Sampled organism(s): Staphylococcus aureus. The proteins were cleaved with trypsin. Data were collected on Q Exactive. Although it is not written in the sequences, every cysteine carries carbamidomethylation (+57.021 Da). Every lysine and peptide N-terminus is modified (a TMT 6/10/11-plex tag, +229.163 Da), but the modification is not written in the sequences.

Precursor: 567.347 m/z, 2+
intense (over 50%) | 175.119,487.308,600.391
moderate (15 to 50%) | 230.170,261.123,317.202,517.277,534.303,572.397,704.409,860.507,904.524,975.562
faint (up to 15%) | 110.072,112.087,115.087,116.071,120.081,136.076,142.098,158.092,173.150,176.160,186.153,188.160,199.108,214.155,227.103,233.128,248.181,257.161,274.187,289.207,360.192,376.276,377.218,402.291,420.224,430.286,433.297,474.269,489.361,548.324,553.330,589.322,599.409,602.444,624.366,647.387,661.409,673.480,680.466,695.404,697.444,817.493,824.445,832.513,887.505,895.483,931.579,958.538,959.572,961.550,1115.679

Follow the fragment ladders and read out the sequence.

The precursor's neutral mass is 1132.679 Da, given m/z 567.347 and charge 2+.

y ladder (C-terminus first), start = water + proton (19.018):
y1 175.119: +156.101 = R
y2 274.187: +99.068 = V
y4 534.303: +260.116 = a gap that fits L/I + M(+15.99), or P + Y (order open)
y5 647.387: +113.084 = L/I
y6 704.409: +57.022 = G
y7 817.493: +113.084 = L/I
From the end of the y ladder to the whole peptide (MH+): 316.19 = S with the terminal +229.16

Reading from the N-terminal end, the b series starts at a proton (1.007):
b1 317.202: +316.195 = S with the terminal +229.16
b2 430.286: +113.084 = L/I
b3 487.308: +57.022 = G
b4 600.391: +113.083 = L/I
b5 697.444: +97.053 = P
b6 860.507: +163.063 = Y
b7 959.572: +99.065 = V
(MH+ - H2O) less the final b ion: 156.10 = R

Calculated mass 1132.681 Da; matched peptide SLGIPYVR. Telling L from I takes more than these masses.

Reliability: 99%
Assigned peaks: 112.087 is imm(R-NH3) | 136.076 is imm(Y) | 158.092 is y1-NH3 | 175.119 is y1 | 230.170 is intact tag | 233.128 is int(PY-CO) | 257.161 is y2-NH3 | 261.123 is int(PY) | 274.187 is y2 | 289.207 is a1 | 317.202 is b1 | 360.192 is int(PYV) | 402.291 is a2 | 420.224 is y3-NH3 | 430.286 is b2 | 487.308 is b3 | 517.277 is y4-NH3 | 534.303 is y4 | 572.397 is a4 | 600.391 is b4 | 647.387 is y5 | 697.444 is b5 | 704.409 is y6 | 817.493 is y7 | 832.513 is a6 | 860.507 is b6 | 931.579 is a7 | 959.572 is b7